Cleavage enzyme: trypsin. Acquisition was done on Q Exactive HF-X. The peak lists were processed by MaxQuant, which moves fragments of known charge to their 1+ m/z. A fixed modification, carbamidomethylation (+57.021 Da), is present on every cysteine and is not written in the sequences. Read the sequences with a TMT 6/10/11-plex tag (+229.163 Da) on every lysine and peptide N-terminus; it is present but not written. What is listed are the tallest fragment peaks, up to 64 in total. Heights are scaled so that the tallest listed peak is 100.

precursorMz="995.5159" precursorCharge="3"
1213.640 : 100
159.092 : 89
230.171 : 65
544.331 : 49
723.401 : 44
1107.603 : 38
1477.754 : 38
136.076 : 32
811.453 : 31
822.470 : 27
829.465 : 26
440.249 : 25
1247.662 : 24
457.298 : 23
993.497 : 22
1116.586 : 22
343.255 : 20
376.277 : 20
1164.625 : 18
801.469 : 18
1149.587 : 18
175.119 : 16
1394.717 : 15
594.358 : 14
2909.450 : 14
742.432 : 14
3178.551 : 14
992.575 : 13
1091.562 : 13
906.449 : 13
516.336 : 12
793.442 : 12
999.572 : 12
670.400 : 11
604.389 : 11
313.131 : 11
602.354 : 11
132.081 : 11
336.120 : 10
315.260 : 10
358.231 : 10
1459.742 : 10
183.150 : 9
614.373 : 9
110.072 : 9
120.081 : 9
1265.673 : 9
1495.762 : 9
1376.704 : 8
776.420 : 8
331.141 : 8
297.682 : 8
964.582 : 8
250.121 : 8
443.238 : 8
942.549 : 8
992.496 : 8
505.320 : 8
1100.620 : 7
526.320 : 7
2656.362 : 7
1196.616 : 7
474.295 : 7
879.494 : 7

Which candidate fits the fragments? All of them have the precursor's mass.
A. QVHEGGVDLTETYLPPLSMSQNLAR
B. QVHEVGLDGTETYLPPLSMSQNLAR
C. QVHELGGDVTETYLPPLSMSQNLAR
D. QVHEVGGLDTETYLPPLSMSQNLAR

Result: B, QVHEVGLDGTETYLPPLSMSQNLAR. Matched b and y ions by option: 13 for A, 18 for B, 13 for C and 16 for D.

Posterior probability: 0.99
Fragment matches: 110.07 -> imm. H | 136.08 -> imm. Y | 175.12 -> y1 | 230.17 -> tag ion | 297.68 -> b3^2 | 358.23 -> b1 | 440.25 -> b6^2 | 457.30 -> b2 | 594.36 -> b3 | 723.40 -> b4 | 822.47 -> b5 | 879.49 -> b6 | 906.45 -> y8 | 964.58 -> a7 | 992.58 -> b7 | 1107.60 -> b8 | 1116.59 -> y10 | 1164.63 -> b9 | 1196.62 -> y11-NH3 | 1213.64 -> y11 | 1247.66 -> b10-H2O | 1265.67 -> b10 | 1376.70 -> b11-H2O | 1394.72 -> b11 | 1477.75 -> b12-H2O | 1495.76 -> b12